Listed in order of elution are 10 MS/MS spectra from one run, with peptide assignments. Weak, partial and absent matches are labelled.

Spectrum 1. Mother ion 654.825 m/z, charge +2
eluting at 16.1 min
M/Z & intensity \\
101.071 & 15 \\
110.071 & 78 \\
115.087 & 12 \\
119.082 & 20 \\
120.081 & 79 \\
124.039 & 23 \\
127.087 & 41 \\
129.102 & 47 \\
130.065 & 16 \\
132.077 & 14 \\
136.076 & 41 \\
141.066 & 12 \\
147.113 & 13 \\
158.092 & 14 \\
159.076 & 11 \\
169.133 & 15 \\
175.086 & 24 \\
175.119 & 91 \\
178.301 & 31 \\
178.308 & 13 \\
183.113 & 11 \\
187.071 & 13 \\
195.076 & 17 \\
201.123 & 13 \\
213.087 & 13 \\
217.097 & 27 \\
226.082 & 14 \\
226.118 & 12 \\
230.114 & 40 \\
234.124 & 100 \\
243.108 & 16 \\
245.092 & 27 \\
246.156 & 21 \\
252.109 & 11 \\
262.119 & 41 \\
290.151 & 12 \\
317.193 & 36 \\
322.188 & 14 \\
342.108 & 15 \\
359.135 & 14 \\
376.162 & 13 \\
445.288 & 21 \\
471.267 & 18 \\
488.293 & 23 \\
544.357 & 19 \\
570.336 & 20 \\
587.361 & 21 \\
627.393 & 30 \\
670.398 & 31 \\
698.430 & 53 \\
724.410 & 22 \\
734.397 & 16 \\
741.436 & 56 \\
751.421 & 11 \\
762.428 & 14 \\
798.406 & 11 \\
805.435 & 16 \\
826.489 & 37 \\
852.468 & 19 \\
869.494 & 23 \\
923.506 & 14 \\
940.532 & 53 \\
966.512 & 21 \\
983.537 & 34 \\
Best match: NFNQAM[Oxidation]VK[Carbamyl]AAR 90%
Matched peaks:
101.071  Imm-Q
120.081  Imm-F
158.092  y1-NH3+
175.119  y1+
234.124  a2+
245.092  b2-NH3+
246.156  y2+
262.119  b2+
317.193  y3+
359.135  b3-NH3+
376.162  b3+
471.267  y4-NH3+
488.293  y4+
570.336  y5-NH3+
587.361  y5+
670.398  y6-CH4SO+
734.397  y6+
741.436  y7-CH4SO+
805.435  y7+
869.494  y8-CH4SO+
983.537  y9-CH4SO+

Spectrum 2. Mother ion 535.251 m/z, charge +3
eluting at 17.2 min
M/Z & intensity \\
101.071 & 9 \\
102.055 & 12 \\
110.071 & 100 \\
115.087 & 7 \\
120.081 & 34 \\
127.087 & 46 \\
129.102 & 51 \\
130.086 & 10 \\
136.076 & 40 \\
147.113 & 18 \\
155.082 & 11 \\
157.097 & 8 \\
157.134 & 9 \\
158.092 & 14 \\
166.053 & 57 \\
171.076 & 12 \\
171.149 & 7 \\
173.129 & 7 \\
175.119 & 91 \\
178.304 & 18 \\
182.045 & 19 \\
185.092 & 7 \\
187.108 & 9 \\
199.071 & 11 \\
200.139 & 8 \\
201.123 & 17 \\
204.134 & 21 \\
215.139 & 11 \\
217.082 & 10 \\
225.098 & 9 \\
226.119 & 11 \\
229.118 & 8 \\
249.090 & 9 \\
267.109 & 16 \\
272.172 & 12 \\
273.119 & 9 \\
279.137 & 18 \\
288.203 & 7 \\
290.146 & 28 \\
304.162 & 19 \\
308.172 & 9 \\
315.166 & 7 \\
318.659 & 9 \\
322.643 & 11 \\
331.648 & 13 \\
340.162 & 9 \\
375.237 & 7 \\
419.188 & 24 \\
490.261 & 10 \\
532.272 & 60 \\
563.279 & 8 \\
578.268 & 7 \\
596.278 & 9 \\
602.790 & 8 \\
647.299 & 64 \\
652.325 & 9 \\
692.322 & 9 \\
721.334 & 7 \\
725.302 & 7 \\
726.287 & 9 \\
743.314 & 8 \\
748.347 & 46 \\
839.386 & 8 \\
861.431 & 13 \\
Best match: AK[Carbamyl]HESM[Oxidation]LTDLEDR 85%
Matched peaks:
102.055  Imm-E
110.071  Imm-H
158.092  y1-NH3+
175.119  y1+
199.071  internal ES-H2O
201.123  internal DL-CO
215.139  internal LT
217.082  internal ES
226.119  b2-NH3+
229.118  internal DL
267.109  internal HE
273.119  y2-NH3+
290.146  y2+
419.188  y3+
532.272  y4+
578.268  b5-H2O+
596.278  b5+
647.299  y5+
725.302  b6-H2O+
726.287  b6-NH3+
743.314  b6+
748.347  y6+
861.431  y7+

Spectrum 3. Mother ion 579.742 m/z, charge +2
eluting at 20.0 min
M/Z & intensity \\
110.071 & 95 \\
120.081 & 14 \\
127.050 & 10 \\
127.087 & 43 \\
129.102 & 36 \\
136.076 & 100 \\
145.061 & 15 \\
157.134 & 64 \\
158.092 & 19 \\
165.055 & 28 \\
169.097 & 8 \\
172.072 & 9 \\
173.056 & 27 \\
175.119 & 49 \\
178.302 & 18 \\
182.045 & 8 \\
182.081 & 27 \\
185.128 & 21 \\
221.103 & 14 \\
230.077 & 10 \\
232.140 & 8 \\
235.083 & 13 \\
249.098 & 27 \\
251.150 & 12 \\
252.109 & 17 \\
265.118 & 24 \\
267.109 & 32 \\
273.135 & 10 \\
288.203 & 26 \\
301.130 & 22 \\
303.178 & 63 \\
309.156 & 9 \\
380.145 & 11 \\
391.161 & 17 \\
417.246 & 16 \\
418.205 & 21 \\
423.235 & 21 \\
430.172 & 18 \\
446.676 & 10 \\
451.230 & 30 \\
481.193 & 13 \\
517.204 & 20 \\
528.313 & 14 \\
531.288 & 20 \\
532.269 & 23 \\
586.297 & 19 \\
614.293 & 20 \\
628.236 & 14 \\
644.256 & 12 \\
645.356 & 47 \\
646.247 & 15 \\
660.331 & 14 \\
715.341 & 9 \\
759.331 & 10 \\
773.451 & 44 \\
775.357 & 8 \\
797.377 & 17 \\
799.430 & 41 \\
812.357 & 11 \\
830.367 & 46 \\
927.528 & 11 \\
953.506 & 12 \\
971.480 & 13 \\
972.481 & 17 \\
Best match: ALEHYTDM[Oxidation]Y 90%
Matched peaks:
110.071  Imm-H
136.076  Imm-Y
157.134  a2+
182.081  y1+
185.128  b2+
265.118  y2-CH4SO+
380.145  y3-CH4SO+
423.235  a4+
430.172  internal EHY
451.230  b4+
481.193  y4-CH4SO+
517.204  internal HYTD
586.297  a5+
614.293  b5+
644.256  y5-CH4SO+
715.341  b6+
812.357  b7-H2O+
830.367  b7+

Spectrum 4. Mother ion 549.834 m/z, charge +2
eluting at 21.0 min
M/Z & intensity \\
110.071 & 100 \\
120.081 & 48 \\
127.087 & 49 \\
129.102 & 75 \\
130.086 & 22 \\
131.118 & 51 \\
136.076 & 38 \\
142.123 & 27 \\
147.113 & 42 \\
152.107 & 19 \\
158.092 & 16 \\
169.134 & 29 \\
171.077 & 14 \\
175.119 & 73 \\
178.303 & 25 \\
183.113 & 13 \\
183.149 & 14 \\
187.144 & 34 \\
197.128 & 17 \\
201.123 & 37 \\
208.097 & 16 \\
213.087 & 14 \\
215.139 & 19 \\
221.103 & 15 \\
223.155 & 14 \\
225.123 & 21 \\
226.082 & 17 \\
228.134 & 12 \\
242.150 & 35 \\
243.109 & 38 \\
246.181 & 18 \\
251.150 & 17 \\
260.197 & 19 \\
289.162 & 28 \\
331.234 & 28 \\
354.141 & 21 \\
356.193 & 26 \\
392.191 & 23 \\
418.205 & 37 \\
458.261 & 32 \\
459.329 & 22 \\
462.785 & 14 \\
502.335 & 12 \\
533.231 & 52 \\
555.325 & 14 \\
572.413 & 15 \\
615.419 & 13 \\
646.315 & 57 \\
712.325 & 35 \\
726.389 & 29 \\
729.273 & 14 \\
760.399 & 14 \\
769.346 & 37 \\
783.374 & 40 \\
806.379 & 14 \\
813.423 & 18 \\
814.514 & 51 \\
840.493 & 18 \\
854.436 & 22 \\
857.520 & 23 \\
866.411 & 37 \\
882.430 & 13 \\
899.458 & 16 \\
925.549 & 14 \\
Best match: LQNQLK[Carbamyl]ALK 40%
Matched peaks:
129.102  y1-H2O+
130.086  y1-NH3+
147.113  y1+
225.123  b2-NH3+
242.150  b2+
260.197  y2+
331.234  y3+
356.193  b3+
502.335  y4+
615.419  y5+
840.493  y7-NH3+
857.520  y7+

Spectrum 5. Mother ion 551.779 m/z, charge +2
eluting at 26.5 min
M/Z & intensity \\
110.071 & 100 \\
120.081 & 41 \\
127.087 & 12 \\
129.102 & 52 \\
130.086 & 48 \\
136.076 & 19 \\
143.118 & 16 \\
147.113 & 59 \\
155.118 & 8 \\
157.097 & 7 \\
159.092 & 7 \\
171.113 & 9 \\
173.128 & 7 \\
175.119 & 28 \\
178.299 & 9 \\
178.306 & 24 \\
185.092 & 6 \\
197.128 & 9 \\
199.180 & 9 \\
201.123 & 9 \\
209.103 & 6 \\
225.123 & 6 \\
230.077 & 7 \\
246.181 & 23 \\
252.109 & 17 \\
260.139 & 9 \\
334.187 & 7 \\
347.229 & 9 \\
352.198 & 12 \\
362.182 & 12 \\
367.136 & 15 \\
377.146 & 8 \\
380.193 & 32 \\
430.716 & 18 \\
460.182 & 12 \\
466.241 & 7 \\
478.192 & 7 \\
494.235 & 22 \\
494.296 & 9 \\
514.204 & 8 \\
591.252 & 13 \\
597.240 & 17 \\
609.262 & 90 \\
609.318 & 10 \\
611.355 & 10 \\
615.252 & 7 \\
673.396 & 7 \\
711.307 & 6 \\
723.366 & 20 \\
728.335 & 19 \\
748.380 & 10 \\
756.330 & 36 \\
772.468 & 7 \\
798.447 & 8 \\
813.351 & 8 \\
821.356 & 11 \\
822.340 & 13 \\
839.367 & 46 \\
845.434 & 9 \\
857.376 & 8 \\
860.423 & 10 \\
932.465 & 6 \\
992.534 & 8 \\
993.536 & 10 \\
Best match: [Formyl]-LTHNDFTVK 90%
Matched peaks:
110.071  Imm-H
120.081  Imm-F
129.102  y1-H2O+
130.086  y1-NH3+
147.113  y1+
173.128  internal TV-CO
201.123  internal TV
225.123  b2-H2O+
230.077  internal ND
246.181  y2+
252.109  internal HN
347.229  y3+
352.198  a3+
367.136  internal HND
377.146  internal NDF
380.193  b3+
430.716  y7++
466.241  a4+
478.192  internal NDFT
494.235  b4+
494.296  y4+
514.204  internal HNDF
591.252  b5-H2O+
609.262  b5+
609.318  y5+
723.366  y6+
728.335  a6+
756.330  b6+
839.367  b7-H2O+
857.376  b7+
860.423  y7+

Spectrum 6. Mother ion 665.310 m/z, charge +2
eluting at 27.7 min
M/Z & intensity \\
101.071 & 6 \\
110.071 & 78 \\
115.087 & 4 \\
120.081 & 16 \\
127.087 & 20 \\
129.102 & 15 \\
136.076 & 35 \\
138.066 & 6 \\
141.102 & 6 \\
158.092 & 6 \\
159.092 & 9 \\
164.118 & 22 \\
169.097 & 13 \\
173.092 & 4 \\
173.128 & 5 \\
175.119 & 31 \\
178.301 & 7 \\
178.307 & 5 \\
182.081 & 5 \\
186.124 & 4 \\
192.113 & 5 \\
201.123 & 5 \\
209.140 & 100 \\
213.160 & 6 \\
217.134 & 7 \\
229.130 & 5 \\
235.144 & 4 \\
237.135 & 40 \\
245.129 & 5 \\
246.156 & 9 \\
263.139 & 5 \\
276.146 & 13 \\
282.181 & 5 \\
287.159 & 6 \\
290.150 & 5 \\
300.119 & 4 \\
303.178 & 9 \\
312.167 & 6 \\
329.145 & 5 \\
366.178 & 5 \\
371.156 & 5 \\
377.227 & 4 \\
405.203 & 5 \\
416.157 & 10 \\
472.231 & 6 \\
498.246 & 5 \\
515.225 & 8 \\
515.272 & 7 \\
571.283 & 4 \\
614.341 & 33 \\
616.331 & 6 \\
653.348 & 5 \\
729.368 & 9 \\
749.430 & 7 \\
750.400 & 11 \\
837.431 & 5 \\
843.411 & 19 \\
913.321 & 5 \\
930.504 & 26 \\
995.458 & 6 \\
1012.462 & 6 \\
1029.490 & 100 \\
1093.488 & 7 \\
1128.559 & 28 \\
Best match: HVWNDVWM[Oxidation]AR 40%
Matched peaks:
110.071  Imm-H
158.092  y1-NH3+
159.092  Imm-W
175.119  y1+
209.140  a2+
229.130  y2-NH3+
237.135  b2+
246.156  y2+
329.145  internal NDV
405.203  b3-H2O+
416.157  internal WND
515.225  internal VWND
515.272  y4-CH4SO+
614.341  y5-CH4SO+
729.368  y6-CH4SO+
843.411  y7-CH4SO+
1029.490  y8-CH4SO+
1093.488  y8+
1128.559  y9-CH4SO+

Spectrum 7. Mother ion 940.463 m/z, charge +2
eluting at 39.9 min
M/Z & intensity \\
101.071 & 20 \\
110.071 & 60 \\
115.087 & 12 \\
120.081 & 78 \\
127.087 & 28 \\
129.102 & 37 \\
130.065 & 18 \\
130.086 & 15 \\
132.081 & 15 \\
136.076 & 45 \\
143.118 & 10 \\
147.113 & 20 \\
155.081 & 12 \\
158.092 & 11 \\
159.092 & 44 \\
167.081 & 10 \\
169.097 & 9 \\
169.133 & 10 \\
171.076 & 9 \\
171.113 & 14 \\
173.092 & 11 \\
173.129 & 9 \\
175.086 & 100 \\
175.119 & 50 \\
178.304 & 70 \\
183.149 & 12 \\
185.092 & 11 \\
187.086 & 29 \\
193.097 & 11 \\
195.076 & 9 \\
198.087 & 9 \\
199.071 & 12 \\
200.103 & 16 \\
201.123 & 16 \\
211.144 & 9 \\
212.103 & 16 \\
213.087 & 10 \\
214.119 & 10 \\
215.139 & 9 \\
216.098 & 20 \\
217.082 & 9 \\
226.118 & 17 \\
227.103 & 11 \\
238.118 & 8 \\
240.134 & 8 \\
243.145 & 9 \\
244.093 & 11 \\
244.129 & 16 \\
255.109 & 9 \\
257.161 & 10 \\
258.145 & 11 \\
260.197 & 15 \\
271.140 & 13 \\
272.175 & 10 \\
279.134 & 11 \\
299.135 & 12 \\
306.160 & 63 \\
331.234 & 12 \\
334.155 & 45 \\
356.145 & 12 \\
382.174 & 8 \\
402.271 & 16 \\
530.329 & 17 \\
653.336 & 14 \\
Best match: FWLGSQTSQDEAGAAAIK 75%
Matched peaks:
101.071  Imm-Q
120.081  Imm-F
129.102  y1-H2O+
130.086  y1-NH3+
147.113  y1+
159.092  Imm-W
200.103  internal AGA
214.119  internal AAA
240.134  internal LGS-H2O
258.145  internal LGS
260.197  y2+
271.140  internal AGAA
306.160  a2+
331.234  y3+
334.155  b2+
402.271  y4+
530.329  y6+

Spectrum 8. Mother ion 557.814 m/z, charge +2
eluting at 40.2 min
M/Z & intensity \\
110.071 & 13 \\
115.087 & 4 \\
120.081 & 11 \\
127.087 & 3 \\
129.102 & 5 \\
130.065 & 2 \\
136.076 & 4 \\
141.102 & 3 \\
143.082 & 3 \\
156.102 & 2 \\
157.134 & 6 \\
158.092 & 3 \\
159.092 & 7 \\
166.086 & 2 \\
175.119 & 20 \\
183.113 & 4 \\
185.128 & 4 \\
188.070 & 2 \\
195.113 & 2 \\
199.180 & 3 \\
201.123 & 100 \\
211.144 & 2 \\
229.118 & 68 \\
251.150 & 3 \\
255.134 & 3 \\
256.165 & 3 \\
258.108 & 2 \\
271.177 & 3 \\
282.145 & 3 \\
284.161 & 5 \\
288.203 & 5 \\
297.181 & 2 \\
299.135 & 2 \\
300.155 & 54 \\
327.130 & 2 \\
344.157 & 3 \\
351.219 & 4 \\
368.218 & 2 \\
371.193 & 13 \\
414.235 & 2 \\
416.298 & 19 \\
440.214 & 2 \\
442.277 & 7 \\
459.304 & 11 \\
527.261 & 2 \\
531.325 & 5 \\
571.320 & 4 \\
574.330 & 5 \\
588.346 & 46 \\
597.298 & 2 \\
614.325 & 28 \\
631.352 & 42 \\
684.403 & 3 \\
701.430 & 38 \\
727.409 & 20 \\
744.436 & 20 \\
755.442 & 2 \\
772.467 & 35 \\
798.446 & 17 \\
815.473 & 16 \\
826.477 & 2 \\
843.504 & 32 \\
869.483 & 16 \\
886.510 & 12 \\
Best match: DLAALGDK[Carbamyl]IR 90%
Matched peaks:
115.087  internal AA-CO
143.082  internal AA
157.134  internal LA-CO
158.092  y1-NH3+
175.119  y1+
185.128  internal LA
201.123  a2+
229.118  b2+
256.165  internal LAA
271.177  y2-NH3+
282.145  b3-H2O+
288.203  y2+
300.155  b3+
344.157  internal GDK[Carbamyl]
371.193  b4+
442.277  y3-NH3+
459.304  y3+
574.330  y4+
614.325  y5-NH3+
631.352  y5+
727.409  y6-NH3+
744.436  y6+
798.446  y7-NH3+
815.473  y7+
869.483  y8-NH3+
886.510  y8+

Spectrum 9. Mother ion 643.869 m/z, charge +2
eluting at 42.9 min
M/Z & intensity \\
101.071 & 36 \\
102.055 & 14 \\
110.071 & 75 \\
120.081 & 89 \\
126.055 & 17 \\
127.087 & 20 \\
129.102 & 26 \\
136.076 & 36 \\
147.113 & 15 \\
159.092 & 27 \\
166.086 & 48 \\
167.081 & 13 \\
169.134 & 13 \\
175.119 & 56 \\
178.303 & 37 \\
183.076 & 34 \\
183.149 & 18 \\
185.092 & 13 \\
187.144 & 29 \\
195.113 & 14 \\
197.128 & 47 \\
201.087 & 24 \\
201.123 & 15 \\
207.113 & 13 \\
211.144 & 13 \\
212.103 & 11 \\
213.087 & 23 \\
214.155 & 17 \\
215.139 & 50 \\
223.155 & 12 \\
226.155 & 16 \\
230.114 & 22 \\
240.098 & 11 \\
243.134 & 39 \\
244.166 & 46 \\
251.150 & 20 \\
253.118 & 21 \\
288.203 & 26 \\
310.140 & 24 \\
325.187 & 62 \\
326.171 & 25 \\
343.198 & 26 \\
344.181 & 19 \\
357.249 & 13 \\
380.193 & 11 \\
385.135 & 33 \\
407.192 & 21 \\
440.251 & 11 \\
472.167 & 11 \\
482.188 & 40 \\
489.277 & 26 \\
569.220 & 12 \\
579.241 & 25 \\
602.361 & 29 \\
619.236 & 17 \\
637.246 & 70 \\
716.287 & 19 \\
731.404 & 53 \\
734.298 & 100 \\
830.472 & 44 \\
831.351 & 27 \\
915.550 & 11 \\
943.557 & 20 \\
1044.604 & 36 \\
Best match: IETLVELGASVR 99%
Matched peaks:
102.055  Imm-E
175.119  y1+
215.139  a2+
243.134  b2+
326.171  b3-H2O+
344.181  b3+
489.277  y5+
602.361  y6+
731.404  y7+
830.472  y8+
943.557  y9+
1044.604  y10+

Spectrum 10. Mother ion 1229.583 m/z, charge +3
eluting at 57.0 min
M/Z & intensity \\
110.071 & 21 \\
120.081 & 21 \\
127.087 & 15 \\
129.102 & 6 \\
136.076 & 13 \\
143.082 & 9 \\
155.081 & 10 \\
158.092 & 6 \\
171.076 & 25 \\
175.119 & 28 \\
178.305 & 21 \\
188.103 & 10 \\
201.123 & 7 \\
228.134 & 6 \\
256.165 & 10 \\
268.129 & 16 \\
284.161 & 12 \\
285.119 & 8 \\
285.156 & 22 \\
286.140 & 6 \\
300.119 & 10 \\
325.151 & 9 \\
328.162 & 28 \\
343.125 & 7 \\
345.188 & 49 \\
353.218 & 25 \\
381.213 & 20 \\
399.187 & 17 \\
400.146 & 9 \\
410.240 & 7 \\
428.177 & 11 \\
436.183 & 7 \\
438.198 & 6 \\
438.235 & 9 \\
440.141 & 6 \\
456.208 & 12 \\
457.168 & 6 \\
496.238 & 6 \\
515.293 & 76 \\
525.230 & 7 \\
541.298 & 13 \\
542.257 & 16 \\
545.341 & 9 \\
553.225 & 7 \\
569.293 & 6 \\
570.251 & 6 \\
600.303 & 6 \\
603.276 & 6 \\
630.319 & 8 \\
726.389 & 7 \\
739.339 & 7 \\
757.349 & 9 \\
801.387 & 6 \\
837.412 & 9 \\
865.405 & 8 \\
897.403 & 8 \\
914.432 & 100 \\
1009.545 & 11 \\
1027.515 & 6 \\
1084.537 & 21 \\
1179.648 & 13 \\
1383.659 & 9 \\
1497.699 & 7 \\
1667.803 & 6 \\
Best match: DGFGPP[Oxidation]GLP[Oxidation]GEQGPP[Oxidation]GLP[Oxidation]GLDGLNGNQGLP[Oxidation]GNDGLP[Oxidation]GR 30%
Matched peaks:
120.081  Imm-F
127.087  internal GP-CO
143.082  internal P[Oxidation]G-CO
155.081  internal GP
158.092  y1-NH3+
171.076  internal P[Oxidation]G
175.119  y1+
228.134  internal LN
268.129  internal GPP[Oxidation]
284.161  internal P[Oxidation]GL
285.119  internal P[Oxidation]GN
285.156  internal GLN
286.140  internal GLD
300.119  internal P[Oxidation]GE
325.151  internal GPP[Oxidation]G
328.162  y3-NH3+
345.188  y3+
381.213  internal PP[Oxidation]GL
399.187  internal P[Oxidation]GLD
400.146  internal P[Oxidation]GND
428.177  internal P[Oxidation]GEQ
456.208  internal P[Oxidation]GLDG
457.168  internal P[Oxidation]GNDG
515.293  y5+
569.293  internal P[Oxidation]GLDGL
570.251  internal P[Oxidation]GNDGL
630.319  y6+
739.339  b8-H2O+
757.349  b8+
801.387  y8+
897.403  y9-NH3+
914.432  y9+
1027.515  y10+
1084.537  y11+
1383.659  y14+
1497.699  y15+
1667.803  y17+

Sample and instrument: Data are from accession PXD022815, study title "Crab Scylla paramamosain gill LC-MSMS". Organism(s): Scylla paramamosain. The proteins had been digested by trypsin. Which instrument and fragmentation? Orbitrap Fusion Lumos and HCD.